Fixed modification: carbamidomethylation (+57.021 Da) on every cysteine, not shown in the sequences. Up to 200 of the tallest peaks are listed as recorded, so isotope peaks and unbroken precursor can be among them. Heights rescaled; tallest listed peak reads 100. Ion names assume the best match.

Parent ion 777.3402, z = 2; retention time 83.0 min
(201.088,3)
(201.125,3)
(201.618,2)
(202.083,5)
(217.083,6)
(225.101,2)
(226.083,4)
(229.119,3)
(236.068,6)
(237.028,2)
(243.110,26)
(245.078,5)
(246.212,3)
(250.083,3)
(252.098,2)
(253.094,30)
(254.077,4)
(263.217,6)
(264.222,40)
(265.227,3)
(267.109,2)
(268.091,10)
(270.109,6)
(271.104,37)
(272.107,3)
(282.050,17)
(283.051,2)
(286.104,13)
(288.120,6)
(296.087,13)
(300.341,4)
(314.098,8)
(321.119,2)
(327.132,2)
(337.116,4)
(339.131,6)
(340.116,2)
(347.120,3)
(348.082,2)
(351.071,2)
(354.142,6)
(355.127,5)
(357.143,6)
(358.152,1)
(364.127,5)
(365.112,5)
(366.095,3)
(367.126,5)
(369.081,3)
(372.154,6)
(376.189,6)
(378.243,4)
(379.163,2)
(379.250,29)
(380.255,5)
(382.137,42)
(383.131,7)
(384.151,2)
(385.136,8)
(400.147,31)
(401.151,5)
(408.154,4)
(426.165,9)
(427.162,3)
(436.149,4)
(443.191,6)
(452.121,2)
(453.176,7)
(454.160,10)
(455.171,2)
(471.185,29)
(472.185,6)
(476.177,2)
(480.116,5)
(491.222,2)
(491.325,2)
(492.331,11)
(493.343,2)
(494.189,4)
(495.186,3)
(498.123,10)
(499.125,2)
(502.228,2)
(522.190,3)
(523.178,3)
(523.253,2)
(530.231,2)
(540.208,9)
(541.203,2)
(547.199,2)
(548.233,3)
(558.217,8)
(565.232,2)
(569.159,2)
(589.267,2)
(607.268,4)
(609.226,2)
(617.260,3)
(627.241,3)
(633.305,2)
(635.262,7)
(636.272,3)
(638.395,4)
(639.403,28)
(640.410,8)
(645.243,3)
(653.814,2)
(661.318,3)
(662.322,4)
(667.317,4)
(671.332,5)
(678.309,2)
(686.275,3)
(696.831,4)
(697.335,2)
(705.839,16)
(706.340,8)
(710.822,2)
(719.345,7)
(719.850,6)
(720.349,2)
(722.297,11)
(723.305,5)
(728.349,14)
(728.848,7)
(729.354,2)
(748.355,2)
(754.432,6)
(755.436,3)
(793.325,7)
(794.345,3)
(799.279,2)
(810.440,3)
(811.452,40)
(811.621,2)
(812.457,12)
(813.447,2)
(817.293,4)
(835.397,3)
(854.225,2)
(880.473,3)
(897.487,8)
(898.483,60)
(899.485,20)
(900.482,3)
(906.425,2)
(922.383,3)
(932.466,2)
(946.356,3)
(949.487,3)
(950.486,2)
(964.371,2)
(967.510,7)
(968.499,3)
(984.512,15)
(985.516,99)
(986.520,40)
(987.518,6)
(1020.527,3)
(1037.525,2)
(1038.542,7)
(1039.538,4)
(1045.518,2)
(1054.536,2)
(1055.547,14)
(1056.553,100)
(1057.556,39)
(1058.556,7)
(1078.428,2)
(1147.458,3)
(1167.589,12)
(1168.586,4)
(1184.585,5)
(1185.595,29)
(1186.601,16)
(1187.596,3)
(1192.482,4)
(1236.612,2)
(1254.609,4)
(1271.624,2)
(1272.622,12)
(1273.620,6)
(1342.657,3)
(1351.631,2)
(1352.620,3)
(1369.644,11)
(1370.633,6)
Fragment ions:
201.088	EA internal
201.125	LD-CO internal
217.083	SE internal
229.119	LD internal
246.212	y2-H2O
264.222	y2
265.227	y2 iso1
270.109	SEA-H2O internal
271.104	b3-H3PO4
272.107	b3-H3PO4 iso1
282.050	b2
283.051	b2 iso1
288.120	SEA internal
347.120	SSGD internal
351.071	b3-H2O
369.081	b3
376.189	DFL internal
379.250	y3
380.255	y3 iso1
400.147	b4-H3PO4
401.151	b4-H3PO4 iso1
471.185	b5-H3PO4
472.185	b5-H3PO4 iso1
480.116	b4-H2O
492.331	y4
498.123	b4
499.125	b4 iso1
558.217	b6-H3PO4
569.159	b5
639.403	y5
640.410	y5 iso1
645.243	b7-H3PO4
671.332	y13-H3PO4++
728.349	parent-H3PO4++
728.848	parent-H3PO4++ iso1
729.354	parent-H3PO4++ iso2
754.432	y6
755.436	y6 iso1
811.452	y7
812.457	y7 iso1
817.293	b9-H3PO4
880.473	y8-H2O
898.483	y8
899.485	y8 iso1
900.482	y8 iso2
964.371	b10-H3PO4
967.510	y9-H2O
985.516	y9
986.520	y9 iso1
987.518	y9 iso2
1038.542	y10-H2O
1039.538	y10-H2O iso1
1056.553	y10
1057.556	y10 iso1
1058.556	y10 iso2
1167.589	y11-H2O
1168.586	y11-H2O iso1
1185.595	y11
1186.601	y11 iso1
1187.596	y11 iso2
1192.482	b12-H3PO4
1254.609	y12-H2O
1272.622	y12
1273.620	y12 iso1
Best match: NS(ph)SEASSGDFLDLK(+4)
ID confidence: 0.95
Elemental formula: C61H93[2H]4N16O29P | Calculated monoisotopic mass: 1552.6596 Da | Precursor mass error: +4.0 ppm | Cleavages seen: 11 of 13 | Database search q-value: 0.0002 | Protein match: Jupiter microtubule associated homolog 1 (JPT1, Q9UK76) | Residues: 86-99 | Taxon: Homo sapiens | Precursor neutral mass: 1552.666 Da | Order not shown by the fragments: N1-S2, L13-K14

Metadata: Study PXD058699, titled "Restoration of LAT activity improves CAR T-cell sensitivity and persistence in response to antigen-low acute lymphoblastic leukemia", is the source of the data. The sample was prepared from Homo sapiens. Recorded for this sample: strain: Jurkat (CD22BBz CAR clone) co-incubated with NALM6; material: cells; time: 15 min co-incubation; extract: phosphopeptides (TiO2 and Fe-NTA enrichment); fraction: high pH fraction 11. Proteolysis: trypsin. Fragment spectra were generated by HCD and measured on Q Exactive HF-X.